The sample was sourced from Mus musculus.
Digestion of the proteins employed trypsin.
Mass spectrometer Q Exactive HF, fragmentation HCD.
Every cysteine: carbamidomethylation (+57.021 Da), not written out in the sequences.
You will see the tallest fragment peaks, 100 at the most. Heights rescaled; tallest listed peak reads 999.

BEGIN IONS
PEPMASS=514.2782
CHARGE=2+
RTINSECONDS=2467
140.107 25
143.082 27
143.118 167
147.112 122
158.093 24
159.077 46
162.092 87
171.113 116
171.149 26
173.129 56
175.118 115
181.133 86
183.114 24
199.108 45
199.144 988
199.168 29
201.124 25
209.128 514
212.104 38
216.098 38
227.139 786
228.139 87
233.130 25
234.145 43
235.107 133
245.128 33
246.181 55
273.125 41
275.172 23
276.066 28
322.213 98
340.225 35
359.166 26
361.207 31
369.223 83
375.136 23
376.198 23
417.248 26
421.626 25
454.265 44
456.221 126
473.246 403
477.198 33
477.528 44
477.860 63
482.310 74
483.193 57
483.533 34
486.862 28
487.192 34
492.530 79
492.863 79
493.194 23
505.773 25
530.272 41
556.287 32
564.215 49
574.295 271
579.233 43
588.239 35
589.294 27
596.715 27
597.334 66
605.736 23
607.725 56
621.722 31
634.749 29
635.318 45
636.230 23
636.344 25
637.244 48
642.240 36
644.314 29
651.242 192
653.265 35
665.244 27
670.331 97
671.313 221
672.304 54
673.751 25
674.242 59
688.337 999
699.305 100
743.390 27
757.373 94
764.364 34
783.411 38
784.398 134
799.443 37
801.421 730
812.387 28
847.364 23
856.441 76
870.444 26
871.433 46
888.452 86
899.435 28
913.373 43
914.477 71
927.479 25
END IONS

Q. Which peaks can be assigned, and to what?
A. 175.12 y1 +R; 376.20 y3 +NS; 473.25 y4 +P; 574.30 y5 +T; 688.34 y6 +N; 801.42 y7 +I; 888.45 y8 +S; 140.11 b1 +[+26.0157]-L; 227.14 b2 +S; 340.23 b3 +I; 454.27 b4 +N; 158.09 y1-NH3; 245.13 y2-NH3; 359.17 y3-NH3; 456.22 y4-NH3; 556.29 y5-H2O; 670.33 y6-H2O; 671.31 y6-NH3; 783.41 y7-H2O; 784.40 y7-NH3; 870.44 y8-H2O; 871.43 y8-NH3; 209.13 b2-H2O; 322.21 b3-H2O; 199.14 a2; 171.11 internal-TP-CO; 173.13 internal-SI-CO; 183.11 internal-SI-H2O; 199.11 internal-TP; 201.12 internal-SI; 212.10 internal-PN; 216.10 internal-NT

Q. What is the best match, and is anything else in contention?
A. [+26.0157]-LSINTPNSR
Posterior probability: 90%

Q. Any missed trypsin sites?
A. None.

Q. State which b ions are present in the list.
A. b1, b2, b3 and b4.

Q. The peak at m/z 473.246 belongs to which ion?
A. Peak m/z 473.246 -> y4: the last 4 residues (PNSR), charge 1+.